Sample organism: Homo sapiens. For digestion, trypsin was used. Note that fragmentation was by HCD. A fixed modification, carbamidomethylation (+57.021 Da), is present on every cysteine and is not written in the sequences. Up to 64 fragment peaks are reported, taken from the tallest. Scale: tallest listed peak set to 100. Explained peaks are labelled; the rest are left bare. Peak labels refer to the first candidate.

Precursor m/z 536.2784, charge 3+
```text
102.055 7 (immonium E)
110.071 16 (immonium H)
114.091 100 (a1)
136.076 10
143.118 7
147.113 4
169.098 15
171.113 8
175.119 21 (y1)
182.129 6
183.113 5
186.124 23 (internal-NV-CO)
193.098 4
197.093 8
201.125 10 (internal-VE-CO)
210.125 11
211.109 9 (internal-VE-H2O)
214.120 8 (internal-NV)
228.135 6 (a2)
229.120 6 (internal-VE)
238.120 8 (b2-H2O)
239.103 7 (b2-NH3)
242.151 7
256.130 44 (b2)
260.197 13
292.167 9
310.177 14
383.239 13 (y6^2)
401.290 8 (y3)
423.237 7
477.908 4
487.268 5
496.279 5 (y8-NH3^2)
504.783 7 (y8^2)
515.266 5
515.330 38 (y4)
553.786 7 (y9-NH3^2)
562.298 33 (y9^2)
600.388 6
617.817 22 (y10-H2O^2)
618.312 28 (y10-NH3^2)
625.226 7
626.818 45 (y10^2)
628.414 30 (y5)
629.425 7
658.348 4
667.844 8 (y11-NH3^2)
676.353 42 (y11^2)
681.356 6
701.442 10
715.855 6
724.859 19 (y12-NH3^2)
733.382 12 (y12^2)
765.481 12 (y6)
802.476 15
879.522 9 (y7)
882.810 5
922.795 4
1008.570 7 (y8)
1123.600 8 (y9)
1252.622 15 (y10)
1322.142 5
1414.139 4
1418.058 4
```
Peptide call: [+42.0106]-VNVEDENHINIIR - 0.99
Mods: acetylation on the N-terminus
Chemical formula: C68H111N21O24
Mass error: +1.4 ppm
Taxon: Homo sapiens
Observed mass: 1605.813 Da
Residues the ladder does not order: none